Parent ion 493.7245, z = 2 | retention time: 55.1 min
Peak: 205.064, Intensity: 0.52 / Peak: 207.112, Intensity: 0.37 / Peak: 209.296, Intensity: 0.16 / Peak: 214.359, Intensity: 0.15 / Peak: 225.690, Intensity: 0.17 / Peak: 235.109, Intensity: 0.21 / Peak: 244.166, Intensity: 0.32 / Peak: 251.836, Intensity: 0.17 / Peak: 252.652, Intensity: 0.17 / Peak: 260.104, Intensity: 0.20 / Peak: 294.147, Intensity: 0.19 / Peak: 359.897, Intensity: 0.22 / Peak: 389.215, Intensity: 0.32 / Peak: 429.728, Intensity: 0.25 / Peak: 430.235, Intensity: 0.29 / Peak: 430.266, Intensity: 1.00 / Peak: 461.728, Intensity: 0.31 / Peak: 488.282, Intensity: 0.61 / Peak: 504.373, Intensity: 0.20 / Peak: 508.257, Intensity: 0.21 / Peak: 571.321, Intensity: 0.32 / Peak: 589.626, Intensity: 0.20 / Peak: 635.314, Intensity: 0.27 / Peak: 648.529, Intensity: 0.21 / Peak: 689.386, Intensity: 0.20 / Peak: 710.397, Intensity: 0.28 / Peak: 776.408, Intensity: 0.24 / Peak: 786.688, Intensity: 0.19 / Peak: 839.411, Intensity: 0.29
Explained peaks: 205.064 b_2, 389.215 y_4, 461.728 prec-CH4SO++, 488.282 y_5, 571.321 y_6-CH4SO, 635.314 y_6, 839.411 y_8
Leading candidate: M[+15.9949]GFM[+15.9949]VGNAK
Posterior probability: 99%
Mods: oxidation on M1 and oxidation on M4
Elemental formula: C41H67N11O13S2
Theoretical neutral mass: 985.4361 Da
Error: -1.7 ppm
Share of listed intensity explained: 32%
Bond coverage: 5 of 8
Protein: Aspartate aminotransferase (aspC-1, Q8KD15)
Species: Chlorobaculum tepidum
Order taken from the database: G6-K9

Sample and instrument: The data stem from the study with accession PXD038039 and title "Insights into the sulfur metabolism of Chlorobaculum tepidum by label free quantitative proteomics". The sample was prepared from Chlorobaculum tepidum TLS. The sample: material: whole cell lysate; time: 40 hours post incubation. Cleavage enzyme: trypsin. Peptide fragmentation: HCD.